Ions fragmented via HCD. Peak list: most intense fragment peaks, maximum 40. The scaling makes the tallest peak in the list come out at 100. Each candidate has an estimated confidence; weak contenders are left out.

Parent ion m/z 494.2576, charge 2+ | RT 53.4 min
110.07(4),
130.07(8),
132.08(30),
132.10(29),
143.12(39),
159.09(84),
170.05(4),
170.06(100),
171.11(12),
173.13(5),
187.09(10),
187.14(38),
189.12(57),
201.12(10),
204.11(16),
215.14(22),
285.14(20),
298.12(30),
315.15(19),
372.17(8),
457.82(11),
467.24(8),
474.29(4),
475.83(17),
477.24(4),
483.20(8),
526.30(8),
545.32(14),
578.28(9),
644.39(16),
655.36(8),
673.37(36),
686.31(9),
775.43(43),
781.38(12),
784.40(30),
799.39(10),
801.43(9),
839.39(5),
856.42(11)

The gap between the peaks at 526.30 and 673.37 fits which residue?
Delta = 147.07; match: phenylalanine (F) (residue mass 147.07).

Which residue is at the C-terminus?
Leucine or isoleucine [L/I].

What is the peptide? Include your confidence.
WQFHSIGL (confidence 0.99)

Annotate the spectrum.
m/z 110.07: imm H
m/z 132.10: y1
m/z 159.09: imm W
m/z 171.11: y2-H2O
m/z 173.13: internal SI-CO
m/z 189.12: y2
m/z 201.12: internal SI
m/z 285.14: internal FH
m/z 298.12: b2-NH3
m/z 315.15: b2
m/z 372.17: internal FHS
m/z 526.30: y5
m/z 655.36: y6-H2O
m/z 673.37: y6
m/z 686.31: b5
m/z 781.38: b6-H2O
m/z 784.40: y7-NH3
m/z 799.39: b6
m/z 801.43: y7
m/z 839.39: b7-NH3
m/z 856.42: b7